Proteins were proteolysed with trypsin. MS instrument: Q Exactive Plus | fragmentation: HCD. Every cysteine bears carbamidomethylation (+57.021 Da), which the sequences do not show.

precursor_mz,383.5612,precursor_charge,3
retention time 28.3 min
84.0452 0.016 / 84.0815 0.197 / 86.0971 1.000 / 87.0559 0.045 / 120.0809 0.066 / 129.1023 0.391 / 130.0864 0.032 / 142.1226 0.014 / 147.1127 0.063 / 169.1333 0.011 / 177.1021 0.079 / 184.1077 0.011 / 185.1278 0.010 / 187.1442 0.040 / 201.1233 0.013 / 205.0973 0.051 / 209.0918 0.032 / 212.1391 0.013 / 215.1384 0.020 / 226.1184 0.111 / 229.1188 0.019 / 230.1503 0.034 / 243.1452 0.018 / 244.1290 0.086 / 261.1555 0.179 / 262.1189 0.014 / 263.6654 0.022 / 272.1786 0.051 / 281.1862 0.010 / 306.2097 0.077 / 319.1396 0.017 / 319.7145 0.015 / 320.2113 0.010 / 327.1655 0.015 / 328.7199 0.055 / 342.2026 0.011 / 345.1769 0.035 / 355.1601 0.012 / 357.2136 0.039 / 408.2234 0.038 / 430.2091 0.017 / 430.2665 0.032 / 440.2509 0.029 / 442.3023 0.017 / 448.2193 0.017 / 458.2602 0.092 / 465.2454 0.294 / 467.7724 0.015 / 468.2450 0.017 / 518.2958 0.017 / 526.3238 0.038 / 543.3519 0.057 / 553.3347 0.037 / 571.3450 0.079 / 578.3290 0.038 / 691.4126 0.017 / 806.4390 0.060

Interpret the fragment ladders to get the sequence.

Precursor at m/z 383.5612 and 3+, hence neutral mass 1147.662 Da.

The y ladder begins at 19.018 (water plus a proton) and is read from the C-terminus:
y1 147.1127: +128.0949 = K
y2 261.1555: +114.0428 = N
y3 408.2234: +147.0679 = F
y4 465.2454: +57.0220 = G
y5 578.3290: +113.0836 = L/I
y6 691.4126: +113.0836 = L/I
y7 806.4390: +115.0264 = D
The whole peptide (MH+) lies 342.23 above the last y ion, matching residues left unassigned

b series (read from the N-terminus; start 1.007, a proton):
b2 215.1384: +214.1311 = tentatively L/I + T, order unknown
b4 458.2602: +243.1218 = tentatively D + K, or R + S, order unknown
b5 571.3450: +113.0848 = L/I

Given the precursor mass, the b ion at 215.1384 and the y ion at 806.4390 break bonds that are 128.10 apart: K

Partial sequence: {214.1311}KDLLGFNK. L = Leu or Ile.

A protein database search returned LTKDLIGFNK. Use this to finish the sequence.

The gap of 214.1311 is LT, calculated 214.132.
Its calculated mass is 1147.660 Da, and the precursor gives 1147.662.

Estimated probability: 0.99
Peak assignments:
ion	m/z
imm(K-NH3)	84.0815
imm(L/I)	86.0971
imm(N)	87.0559
imm(F)	120.0809
y1-H2O	129.1023
y1-NH3	130.0864
y1	147.1127
int. GF-CO	177.1021
a2	187.1442
int. DL-CO	201.1233
int. GF	205.0973
int. TK-H2O	212.1391
b2	215.1384
int. DL	229.1188
int. TK	230.1503
y2-H2O	243.1452
y2-NH3	244.1290
y2	261.1555
int. FN	262.1189
int. GFN	319.1396
int. TKD-H2O	327.1655
int. DLI	342.2026
int. TKD	345.1769
int. KDL	357.2136
y3	408.2234
a4	430.2665
b4-H2O	440.2509
y4-NH3	448.2193
b4	458.2602
y4	465.2454
y8²⁺	467.7724
y9²⁺	518.2958
a5	543.3519
b5-H2O	553.3347
b5	571.3450
y5	578.3290
y6	691.4126
y7	806.4390